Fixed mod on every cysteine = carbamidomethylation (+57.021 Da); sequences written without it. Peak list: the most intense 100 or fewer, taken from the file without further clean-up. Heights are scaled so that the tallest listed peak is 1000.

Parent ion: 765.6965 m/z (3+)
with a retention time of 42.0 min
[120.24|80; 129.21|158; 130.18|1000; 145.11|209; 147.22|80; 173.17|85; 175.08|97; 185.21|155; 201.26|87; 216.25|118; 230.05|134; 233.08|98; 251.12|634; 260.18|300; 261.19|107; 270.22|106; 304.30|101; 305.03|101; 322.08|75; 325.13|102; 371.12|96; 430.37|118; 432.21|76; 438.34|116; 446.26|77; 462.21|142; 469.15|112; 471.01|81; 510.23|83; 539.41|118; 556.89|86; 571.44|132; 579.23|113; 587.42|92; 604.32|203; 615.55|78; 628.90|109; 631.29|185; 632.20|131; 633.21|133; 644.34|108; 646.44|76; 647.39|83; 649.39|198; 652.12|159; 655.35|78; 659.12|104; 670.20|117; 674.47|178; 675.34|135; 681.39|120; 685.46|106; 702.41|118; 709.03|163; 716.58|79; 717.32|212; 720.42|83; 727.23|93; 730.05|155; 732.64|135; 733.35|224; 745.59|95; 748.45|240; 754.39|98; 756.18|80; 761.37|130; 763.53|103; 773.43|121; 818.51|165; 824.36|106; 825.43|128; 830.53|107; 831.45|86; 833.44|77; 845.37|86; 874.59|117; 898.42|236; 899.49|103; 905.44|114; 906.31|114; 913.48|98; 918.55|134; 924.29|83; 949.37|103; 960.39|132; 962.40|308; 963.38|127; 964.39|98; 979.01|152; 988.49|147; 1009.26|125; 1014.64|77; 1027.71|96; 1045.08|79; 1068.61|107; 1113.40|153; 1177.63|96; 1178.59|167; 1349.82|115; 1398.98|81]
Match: TAGGFSGAVISGLSQGSGEYFM(+15.99)R
Confidence in the match: 99%
Mass error: +1.7 ppm
Cleavages seen: 13 of 22
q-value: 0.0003
Peak labels: {"120.24": "imm F", "145.11": "a2", "173.17": "b2", "175.08": "y1", "230.05": "b3", "322.08": "y2", "469.15": "y3", "631.29": "b8-H2O", "649.39": "b8", "674.47": "y12^2", "748.45": "b9", "761.37": "y5", "818.51": "y6", "833.44": "a10", "905.44": "y7", "962.40": "y8", "963.38": "y8+i", "1177.63": "y10"}

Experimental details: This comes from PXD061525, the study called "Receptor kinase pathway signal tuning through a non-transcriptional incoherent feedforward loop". Sample origin: Arabidopsis thaliana. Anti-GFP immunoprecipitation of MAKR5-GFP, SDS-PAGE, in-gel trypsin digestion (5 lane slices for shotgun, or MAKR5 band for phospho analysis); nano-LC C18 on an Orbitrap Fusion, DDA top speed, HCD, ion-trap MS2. Experimental condition: treatment: CLE45 peptide; material: seedlings; dose: 20 nM; time: 2 h treatment; extract: anti-GFP immunoprecipitate, MAKR5 gel band 60-100 kDa. Protein cleavage by trypsin. The data come from Orbitrap Fusion. Fragment m/z values are accurate only to about 0.5.